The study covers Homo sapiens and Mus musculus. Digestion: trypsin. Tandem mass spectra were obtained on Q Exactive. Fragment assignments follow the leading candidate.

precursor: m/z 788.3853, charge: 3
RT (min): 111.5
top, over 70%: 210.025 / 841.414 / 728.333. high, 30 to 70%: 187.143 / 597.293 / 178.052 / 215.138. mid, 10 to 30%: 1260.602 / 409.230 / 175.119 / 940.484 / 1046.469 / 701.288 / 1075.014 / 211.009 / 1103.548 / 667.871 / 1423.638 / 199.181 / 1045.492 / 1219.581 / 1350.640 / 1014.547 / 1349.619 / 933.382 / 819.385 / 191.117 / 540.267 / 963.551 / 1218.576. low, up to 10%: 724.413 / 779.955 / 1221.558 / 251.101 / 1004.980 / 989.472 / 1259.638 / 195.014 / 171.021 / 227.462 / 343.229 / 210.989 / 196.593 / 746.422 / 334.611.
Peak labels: 175.12 [y1 +R], 409.23 [y3 +PH], 540.27 [y4 +M], 597.29 [y5 +G], 728.33 [y6 +M], 841.41 [y7 +I], 940.48 [y8 +V], 1103.55 [y9 +Y], 1218.58 [y10 +D], 1075.01 [y19^2], 215.14 [b2 +TI], 989.47 [b9], 1260.60 [b12 +GVD], 187.14 [a2], 1219.58 [y10+i]
Best candidate: TIIDKSSEN[+0.9840]GVDYVIMGMPHR
Confidence: 90%
Runners-up: -
Mods: deamidation on N9
Formula: C101H163N27O34S2
Monoisotopic mass: 2362.1297 Da
Explained intensity: 54%
Protein match: 2-oxoglutarate dehydrogenase complex component E1 (OGDH, Q02218)
Observed mass: 2362.134 Da